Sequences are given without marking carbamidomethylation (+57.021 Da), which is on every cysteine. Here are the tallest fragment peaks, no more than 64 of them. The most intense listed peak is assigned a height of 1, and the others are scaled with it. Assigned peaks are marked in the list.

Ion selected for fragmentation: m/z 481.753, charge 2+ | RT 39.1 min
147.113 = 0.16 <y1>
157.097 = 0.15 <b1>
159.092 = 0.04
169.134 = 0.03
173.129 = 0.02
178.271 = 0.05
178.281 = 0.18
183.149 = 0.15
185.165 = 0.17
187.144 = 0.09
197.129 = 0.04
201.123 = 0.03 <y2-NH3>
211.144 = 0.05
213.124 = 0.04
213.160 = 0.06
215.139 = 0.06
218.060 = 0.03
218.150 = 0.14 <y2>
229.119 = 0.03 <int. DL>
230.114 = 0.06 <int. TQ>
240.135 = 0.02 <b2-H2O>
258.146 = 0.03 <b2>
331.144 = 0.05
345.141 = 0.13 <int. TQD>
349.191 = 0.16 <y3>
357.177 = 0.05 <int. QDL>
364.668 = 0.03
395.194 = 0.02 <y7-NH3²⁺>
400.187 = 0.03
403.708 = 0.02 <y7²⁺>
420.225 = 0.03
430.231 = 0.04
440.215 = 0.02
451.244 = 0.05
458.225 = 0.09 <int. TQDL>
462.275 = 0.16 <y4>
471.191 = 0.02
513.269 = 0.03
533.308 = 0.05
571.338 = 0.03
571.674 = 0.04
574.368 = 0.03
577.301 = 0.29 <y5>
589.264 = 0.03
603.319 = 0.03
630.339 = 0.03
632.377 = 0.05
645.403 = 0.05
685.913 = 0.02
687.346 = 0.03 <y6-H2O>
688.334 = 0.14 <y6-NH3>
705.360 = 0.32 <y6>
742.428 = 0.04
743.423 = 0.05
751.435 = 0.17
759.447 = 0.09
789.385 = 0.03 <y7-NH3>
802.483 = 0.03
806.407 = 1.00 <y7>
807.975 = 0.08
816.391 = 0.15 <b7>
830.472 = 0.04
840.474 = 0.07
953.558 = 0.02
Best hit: [+43.0058]-ITQDLMAK
Confidence in the match: high
Modified residues: carbamylation on the N-terminus
Monoisotopic mass: 961.4903 Da
Share of listed intensity explained: 59%
Bond coverage: 7 of 7
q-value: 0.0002
Order taken from the database: none

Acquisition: The study's record names Homo sapiens and Mus musculus. Peptides were produced with trypsin as the protease. Acquisition details: instrument Orbitrap Fusion Lumos, fragmentation HCD.